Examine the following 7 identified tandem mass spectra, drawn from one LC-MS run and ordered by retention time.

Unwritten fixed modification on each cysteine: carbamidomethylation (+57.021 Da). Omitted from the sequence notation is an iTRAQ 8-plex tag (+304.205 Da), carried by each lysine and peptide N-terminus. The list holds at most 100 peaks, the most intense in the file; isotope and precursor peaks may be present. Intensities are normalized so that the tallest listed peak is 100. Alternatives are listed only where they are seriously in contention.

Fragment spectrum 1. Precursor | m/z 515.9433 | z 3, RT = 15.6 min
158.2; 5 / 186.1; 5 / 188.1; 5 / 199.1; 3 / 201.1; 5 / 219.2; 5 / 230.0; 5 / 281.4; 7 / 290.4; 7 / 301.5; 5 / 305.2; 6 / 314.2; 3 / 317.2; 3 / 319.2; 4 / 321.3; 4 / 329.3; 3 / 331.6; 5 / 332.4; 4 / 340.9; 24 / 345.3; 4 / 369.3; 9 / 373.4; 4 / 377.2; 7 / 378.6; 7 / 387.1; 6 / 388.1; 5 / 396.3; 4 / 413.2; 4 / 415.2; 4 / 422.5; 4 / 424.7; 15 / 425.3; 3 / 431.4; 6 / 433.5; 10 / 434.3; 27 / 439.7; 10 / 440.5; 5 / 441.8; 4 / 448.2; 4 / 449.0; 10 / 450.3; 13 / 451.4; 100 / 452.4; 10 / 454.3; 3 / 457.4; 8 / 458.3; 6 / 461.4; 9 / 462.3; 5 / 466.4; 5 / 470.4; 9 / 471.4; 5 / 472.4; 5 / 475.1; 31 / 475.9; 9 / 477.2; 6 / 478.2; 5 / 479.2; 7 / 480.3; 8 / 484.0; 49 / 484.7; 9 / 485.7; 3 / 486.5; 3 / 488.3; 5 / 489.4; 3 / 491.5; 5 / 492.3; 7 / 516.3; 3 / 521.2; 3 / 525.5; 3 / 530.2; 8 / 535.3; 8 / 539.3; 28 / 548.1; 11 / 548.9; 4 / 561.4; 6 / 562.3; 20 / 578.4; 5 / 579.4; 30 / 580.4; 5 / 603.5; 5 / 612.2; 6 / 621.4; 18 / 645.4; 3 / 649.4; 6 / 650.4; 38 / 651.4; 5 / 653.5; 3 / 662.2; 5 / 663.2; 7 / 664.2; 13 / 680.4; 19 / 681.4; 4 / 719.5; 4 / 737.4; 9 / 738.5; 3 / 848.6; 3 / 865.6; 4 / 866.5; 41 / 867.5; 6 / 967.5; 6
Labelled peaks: 451.4: y(1) | 579.4: y(2) | 680.4: y(3) | 340.9: y(3) 2+ | 449.0: y(5) 2+ | 535.3: b(2) | 650.4: b(3) | 737.4: b(4) | 369.3: b(4) 2+ | 866.5: b(5) | 967.5: b(6) | 484.0: b(6) 2+ | 562.3: y(2)-NH3 | 424.7: b(5)-H2O 2+ | 475.1: b(6)-H2O 2+ | 539.3: b(7)-H2O 2+ | 548.1: y(7)-H2O 2+ or b(7) 2+ | 452.4: y(1) 13C | 580.4: y(2) 13C | 651.4: b(3) 13C | 681.4: y(3) 13C | 738.5: b(4) 13C | 867.5: b(5) 13C
Potential peptides:
1) ETDSETQK (99%)

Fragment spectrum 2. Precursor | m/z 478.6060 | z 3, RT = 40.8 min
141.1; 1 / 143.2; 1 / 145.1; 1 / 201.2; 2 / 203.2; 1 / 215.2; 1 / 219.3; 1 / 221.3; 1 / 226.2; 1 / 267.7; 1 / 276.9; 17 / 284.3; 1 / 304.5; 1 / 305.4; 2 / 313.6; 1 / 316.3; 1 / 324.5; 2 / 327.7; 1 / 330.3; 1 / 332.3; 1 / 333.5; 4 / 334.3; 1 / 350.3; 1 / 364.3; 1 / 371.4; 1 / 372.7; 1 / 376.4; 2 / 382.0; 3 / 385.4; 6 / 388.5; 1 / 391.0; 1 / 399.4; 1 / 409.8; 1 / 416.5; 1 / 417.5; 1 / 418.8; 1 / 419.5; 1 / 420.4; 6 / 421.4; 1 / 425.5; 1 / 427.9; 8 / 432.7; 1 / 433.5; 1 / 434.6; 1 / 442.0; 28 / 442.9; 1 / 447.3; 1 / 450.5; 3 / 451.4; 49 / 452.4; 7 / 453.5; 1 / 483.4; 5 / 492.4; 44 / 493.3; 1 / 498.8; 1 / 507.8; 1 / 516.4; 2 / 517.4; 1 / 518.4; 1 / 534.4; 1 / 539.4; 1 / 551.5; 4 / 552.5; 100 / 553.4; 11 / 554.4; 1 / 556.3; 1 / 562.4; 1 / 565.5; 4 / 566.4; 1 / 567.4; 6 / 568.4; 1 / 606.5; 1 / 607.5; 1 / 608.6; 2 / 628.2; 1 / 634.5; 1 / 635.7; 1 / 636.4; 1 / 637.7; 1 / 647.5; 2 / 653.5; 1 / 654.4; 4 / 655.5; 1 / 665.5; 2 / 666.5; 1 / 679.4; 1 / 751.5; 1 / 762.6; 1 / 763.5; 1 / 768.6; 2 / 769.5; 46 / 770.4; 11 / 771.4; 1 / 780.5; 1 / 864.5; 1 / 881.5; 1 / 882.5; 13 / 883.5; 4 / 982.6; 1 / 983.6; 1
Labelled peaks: 451.4: y(1) | 552.5: y(2) | 276.9: y(2) 2+ | 333.5: y(3) 2+ | 420.4: b(1) | 567.4: b(2) | 654.4: b(3) | 769.5: b(4) | 385.4: b(4) 2+ | 882.5: b(5) | 442.0: b(5) 2+ | 492.4: b(6) 2+ | 382.0: y(4)-H2O 2+ | 483.4: b(6)-H2O 2+ | 421.4: b(1) 13C | 452.4: y(1) 13C | 553.4: y(2) 13C | 568.4: b(2) 13C | 655.5: b(3) 13C | 770.4: b(4) 13C | 883.5: b(5) 13C
Potential peptides:
1) DFSDITK (99%)

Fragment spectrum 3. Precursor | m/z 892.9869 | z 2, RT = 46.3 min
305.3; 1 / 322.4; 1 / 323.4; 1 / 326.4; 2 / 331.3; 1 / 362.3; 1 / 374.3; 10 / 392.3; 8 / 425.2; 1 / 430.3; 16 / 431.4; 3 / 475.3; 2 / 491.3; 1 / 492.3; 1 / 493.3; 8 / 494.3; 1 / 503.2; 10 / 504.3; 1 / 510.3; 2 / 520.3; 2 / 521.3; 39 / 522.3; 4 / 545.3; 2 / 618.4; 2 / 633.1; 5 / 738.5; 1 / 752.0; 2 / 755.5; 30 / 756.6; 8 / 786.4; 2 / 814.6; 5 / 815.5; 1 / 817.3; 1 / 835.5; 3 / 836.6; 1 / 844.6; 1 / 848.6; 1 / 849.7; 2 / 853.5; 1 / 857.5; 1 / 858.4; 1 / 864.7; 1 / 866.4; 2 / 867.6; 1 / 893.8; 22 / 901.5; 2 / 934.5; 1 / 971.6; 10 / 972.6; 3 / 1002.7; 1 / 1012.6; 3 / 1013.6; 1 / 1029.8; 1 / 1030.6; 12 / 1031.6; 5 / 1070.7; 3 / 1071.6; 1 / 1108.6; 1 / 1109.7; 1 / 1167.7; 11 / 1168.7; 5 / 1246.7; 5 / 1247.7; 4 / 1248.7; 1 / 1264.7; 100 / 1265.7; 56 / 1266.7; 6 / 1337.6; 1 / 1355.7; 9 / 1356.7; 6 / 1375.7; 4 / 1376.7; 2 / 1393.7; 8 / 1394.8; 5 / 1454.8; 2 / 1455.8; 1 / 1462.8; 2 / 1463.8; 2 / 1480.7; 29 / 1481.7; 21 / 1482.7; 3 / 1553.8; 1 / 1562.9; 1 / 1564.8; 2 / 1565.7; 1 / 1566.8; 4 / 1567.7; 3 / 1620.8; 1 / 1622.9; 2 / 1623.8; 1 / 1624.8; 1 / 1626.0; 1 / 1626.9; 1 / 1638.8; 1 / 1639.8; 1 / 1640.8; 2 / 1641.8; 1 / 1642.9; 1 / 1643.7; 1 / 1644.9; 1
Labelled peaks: 430.3: y(4) | 545.3: y(5) | 755.5: y(7) | 971.6: y(9) | 1070.7: y(10) | 1167.7: y(11) | 1264.7: y(12) | 633.1: y(12) 2+ | 1393.7: y(13) | 392.3: b(1) | 521.3: b(2) | 618.4: b(3) | 814.6: b(5) | 1030.6: b(7) | 1355.7: b(10) | 866.4: y(8)-H2O | 1246.7: y(12)-H2O | 1375.7: y(13)-H2O | 503.2: b(2)-H2O | 1012.6: b(7)-H2O | 493.3: a(2) | 786.4: a(5) | 431.4: y(4) 13C | 504.3: b(2)-H2O 13C | 522.3: b(2) 13C | 756.6: y(7) 13C | 815.5: b(5) 13C | 972.6: y(9) 13C | 1013.6: b(7)-H2O 13C | 1031.6: b(7) 13C | 1071.6: y(10) 13C | 1168.7: y(11) 13C | 1265.7: y(12) 13C | 1356.7: b(10) 13C | 1394.8: y(13) 13C
Potential peptides:
1) SEPPVSEPLDVVGR (99%)

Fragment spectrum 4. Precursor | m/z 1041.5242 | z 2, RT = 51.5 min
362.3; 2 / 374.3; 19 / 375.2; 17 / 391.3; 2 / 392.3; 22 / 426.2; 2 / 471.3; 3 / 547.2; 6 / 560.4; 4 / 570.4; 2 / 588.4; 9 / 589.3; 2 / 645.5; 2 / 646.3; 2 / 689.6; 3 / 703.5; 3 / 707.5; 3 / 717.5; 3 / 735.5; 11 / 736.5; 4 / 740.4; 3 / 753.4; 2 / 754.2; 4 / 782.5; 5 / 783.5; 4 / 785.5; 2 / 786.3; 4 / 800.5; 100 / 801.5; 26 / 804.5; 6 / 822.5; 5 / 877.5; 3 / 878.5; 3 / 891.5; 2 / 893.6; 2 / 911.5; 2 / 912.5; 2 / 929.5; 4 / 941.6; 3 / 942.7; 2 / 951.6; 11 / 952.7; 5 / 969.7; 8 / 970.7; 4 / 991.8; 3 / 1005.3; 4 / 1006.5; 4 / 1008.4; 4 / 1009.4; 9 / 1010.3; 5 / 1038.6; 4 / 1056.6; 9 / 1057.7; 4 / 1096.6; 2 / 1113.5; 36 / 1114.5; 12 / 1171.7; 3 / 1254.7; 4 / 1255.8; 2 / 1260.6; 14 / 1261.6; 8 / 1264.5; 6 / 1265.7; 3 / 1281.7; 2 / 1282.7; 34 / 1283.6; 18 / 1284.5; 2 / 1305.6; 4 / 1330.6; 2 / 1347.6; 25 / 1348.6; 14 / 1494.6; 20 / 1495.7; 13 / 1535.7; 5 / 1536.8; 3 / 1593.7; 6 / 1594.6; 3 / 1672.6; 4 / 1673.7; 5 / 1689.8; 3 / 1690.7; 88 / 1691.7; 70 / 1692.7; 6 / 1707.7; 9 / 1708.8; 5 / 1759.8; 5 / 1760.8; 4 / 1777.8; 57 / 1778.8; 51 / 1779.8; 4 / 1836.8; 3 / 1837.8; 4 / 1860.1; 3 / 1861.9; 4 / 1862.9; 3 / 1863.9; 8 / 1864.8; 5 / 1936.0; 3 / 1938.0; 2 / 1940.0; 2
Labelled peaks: 547.2: y(5) | 703.5: y(7) | 800.5: y(8) | 929.5: y(9) | 1113.5: y(11) | 1260.6: y(12) | 1347.6: y(13) | 1494.6: y(14) | 1593.7: y(15) | 1690.7: y(16) | 392.3: b(1) | 588.4: b(3) | 735.5: b(4) | 822.5: b(5) | 969.7: b(6) | 1056.6: b(7) | 1282.7: b(9) | 1535.7: b(12) | 1707.7: b(14) | 1836.8: b(15) | 782.5: y(8)-H2O | 911.5: y(9)-H2O | 912.5: y(9)-NH3 | 1008.4: y(10)-H2O | 1009.4: y(10)-NH3 | 1330.6: y(13)-NH3 | 1673.7: y(16)-NH3 | 471.3: b(2)-H2O | 570.4: b(3)-H2O | 717.5: b(4)-H2O | 804.5: b(5)-H2O | 951.6: b(6)-H2O | 1038.6: b(7)-H2O | 1264.5: b(9)-H2O | 1689.8: b(14)-H2O | 560.4: a(3) | 707.5: a(4) | 941.6: a(6) | 1254.7: a(9) | 589.3: b(3) 13C | 736.5: b(4) 13C | 801.5: y(8) 13C | 952.7: b(6)-H2O 13C | 970.7: b(6) 13C | 1010.3: y(10)-NH3 13C | 1057.7: b(7) 13C | 1114.5: y(11) 13C | 1261.6: y(12) 13C | 1265.7: b(9)-H2O 13C | 1283.6: b(9) 13C | 1348.6: y(13) 13C | 1495.7: y(14) 13C | 1536.8: b(12) 13C | 1594.6: y(15) 13C | 1691.7: y(16) 13C | 1708.8: b(14) 13C | 1837.8: b(15) 13C
Potential peptides:
1) SPVFSFSPEPGVGDEAR (99%)

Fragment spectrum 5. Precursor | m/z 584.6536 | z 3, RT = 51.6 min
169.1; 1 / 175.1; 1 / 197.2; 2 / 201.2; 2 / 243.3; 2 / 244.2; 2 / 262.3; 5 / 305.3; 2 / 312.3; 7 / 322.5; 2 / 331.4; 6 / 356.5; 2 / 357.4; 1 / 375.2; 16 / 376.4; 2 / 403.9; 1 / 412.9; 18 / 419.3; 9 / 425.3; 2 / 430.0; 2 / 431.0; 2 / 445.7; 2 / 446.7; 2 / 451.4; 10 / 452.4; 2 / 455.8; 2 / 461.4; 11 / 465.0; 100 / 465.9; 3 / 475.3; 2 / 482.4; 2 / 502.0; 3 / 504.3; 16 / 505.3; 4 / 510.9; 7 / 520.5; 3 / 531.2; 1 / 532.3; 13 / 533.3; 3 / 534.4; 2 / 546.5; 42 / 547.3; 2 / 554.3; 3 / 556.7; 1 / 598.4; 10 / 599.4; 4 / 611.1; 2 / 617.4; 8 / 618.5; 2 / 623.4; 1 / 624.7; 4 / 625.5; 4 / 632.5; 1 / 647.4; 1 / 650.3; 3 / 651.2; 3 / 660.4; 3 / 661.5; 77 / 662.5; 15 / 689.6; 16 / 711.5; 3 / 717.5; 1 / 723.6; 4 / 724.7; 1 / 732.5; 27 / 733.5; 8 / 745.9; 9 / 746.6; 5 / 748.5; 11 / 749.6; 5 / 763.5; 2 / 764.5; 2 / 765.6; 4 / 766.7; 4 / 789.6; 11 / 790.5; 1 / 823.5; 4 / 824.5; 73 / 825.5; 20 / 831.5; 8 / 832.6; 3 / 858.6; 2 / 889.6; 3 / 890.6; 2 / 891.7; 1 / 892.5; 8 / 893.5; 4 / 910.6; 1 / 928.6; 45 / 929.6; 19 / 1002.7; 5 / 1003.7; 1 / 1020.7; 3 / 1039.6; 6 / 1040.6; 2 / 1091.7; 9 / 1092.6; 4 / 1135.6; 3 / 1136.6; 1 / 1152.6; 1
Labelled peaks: 262.3: y(2) | 375.2: y(3) | 504.3: y(4) | 617.4: y(5) | 732.5: y(6) | 831.5: y(7) | 928.6: y(8) | 465.0: y(8) 2+ | 1091.7: y(9) | 546.5: y(9) 2+ | 419.3: b(1) | 532.3: b(2) | 661.5: b(3) | 824.5: b(4) | 412.9: b(4) 2+ | 461.4: b(5) 2+ | 1020.7: b(6) | 510.9: b(6) 2+ | 1135.6: b(7) | 689.6: b(9) 2+ | 745.9: b(10) 2+ | 789.6: b(11) 2+ | 505.3: y(4) 13C | 533.3: b(2) 13C | 618.5: y(5) 13C | 662.5: b(3) 13C | 733.5: y(6) 13C | 825.5: b(4) 13C | 832.6: y(7) 13C | 929.6: y(8) 13C | 1092.6: y(9) 13C | 1136.6: b(7) 13C
Potential peptides:
1) NIEYPVDLEISR (99%)

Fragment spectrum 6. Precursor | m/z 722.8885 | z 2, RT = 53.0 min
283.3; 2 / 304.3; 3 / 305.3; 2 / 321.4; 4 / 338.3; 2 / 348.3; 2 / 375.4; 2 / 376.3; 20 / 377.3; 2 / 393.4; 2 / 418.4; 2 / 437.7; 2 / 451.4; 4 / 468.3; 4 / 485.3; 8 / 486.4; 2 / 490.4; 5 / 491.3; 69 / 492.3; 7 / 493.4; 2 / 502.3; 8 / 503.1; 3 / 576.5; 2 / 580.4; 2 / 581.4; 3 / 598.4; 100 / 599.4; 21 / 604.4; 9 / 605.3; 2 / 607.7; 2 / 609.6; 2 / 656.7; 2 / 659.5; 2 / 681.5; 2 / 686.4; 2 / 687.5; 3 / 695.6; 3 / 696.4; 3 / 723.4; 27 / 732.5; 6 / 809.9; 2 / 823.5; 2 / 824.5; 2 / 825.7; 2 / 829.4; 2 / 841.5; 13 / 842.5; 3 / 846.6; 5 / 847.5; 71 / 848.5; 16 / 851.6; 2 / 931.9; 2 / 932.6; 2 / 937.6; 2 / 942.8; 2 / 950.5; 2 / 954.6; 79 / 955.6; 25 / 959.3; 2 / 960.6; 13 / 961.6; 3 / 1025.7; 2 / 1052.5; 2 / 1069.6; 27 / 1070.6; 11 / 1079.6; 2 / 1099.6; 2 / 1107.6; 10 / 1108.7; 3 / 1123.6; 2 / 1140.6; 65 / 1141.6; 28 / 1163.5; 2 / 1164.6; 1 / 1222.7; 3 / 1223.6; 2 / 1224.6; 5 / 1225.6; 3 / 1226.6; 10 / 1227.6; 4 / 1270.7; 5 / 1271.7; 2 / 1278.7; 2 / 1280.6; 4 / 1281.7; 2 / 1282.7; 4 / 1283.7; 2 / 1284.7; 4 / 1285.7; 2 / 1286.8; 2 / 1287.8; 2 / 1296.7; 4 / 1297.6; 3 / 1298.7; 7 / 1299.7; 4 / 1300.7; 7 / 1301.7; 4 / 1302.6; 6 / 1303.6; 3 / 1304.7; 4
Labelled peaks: 338.3: y(2) | 485.3: y(3) | 598.4: y(4) | 841.5: y(6) | 954.6: y(7) | 1069.6: y(8) | 376.3: b(1) | 491.3: b(2) | 604.4: b(3) | 732.5: b(4) | 847.5: b(5) | 960.6: b(6) | 1107.6: b(7) | 1270.7: b(8) | 468.3: y(3)-NH3 | 581.4: y(4)-NH3 | 823.5: y(6)-H2O | 824.5: y(6)-NH3 | 576.5: a(3) | 932.6: a(6) | 377.3: b(1) 13C | 486.4: y(3) 13C | 492.3: b(2) 13C | 599.4: y(4) 13C | 605.3: b(3) 13C | 842.5: y(6) 13C | 848.5: b(5) 13C | 955.6: y(7) 13C | 961.6: b(6) 13C | 1070.6: y(8) 13C | 1108.7: b(7) 13C | 1271.7: b(8) 13C
Potential peptides:
1) ADIQDIFYR (99%)

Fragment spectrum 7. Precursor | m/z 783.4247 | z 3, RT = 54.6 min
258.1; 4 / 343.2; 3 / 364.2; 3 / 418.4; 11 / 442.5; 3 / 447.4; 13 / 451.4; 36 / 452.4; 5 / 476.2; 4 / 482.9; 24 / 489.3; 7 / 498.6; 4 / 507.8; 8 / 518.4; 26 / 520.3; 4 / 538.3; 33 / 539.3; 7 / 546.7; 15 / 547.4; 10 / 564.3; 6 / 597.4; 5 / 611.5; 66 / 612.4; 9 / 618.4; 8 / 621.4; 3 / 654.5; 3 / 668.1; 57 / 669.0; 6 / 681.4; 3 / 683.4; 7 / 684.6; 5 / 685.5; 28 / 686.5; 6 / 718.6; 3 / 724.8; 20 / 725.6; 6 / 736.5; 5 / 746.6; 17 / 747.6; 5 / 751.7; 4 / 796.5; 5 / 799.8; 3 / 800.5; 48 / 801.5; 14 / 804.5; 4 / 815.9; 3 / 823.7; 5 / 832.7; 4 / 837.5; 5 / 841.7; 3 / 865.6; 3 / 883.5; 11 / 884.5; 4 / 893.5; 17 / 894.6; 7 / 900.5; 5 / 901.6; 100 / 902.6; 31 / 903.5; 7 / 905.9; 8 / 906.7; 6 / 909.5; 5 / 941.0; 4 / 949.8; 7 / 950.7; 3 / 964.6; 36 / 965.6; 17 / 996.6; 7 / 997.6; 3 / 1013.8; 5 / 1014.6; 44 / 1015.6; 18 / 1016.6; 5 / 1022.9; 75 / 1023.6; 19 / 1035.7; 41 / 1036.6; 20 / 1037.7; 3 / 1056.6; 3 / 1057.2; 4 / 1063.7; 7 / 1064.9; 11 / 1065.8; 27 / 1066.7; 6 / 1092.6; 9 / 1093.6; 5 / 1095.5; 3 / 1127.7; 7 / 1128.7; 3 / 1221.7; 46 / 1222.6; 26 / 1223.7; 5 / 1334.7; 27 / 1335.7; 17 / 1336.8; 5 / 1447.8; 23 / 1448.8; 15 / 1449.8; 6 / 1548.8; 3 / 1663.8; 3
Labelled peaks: 451.4: y(1) | 538.3: y(2) | 685.5: y(3) | 800.5: y(4) | 901.6: y(5) | 1014.6: y(6) | 507.8: y(6) 2+ | 1127.7: y(7) | 418.4: b(1) | 489.3: b(2) | 618.4: b(3) | 746.6: b(4) | 893.5: b(5) | 447.4: b(5) 2+ | 964.6: b(6) | 482.9: b(6) 2+ | 1035.7: b(7) | 518.4: b(7) 2+ | 1092.6: b(8) | 546.7: b(8) 2+ | 1221.7: b(9) | 611.5: b(9) 2+ | 1334.7: b(10) | 668.1: b(10) 2+ | 1447.8: b(11) | 724.8: b(11) 2+ | 832.7: b(13) 2+ | 883.5: y(5)-H2O | 996.6: y(6)-H2O | 865.6: a(5) | 452.4: y(1) 13C | 539.3: y(2) 13C | 686.5: y(3) 13C | 747.6: b(4) 13C | 801.5: y(4) 13C | 894.6: b(5) 13C | 902.6: y(5) 13C | 965.6: b(6) 13C | 1015.6: y(6) 13C | 1036.6: b(7) 13C | 1093.6: b(8) 13C | 1128.7: y(7) 13C | 1222.6: b(9) 13C | 1335.7: b(10) 13C | 1448.8: b(11) 13C
Potential peptides:
1) LAEQFAAGEIITDM(ox)SK (99%)

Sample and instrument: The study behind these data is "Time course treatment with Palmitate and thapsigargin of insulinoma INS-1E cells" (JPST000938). The material is from Rattus rattus. Recorded for this sample: material: INS-1E insulinoma cells; strain: INS-1E. Enzymatic digestion was performed using trypsin. Instrument = LTQ Orbitrap Velos; fragmentation = CID. Low-resolution MS/MS; allow 0.5 m/z on fragment masses.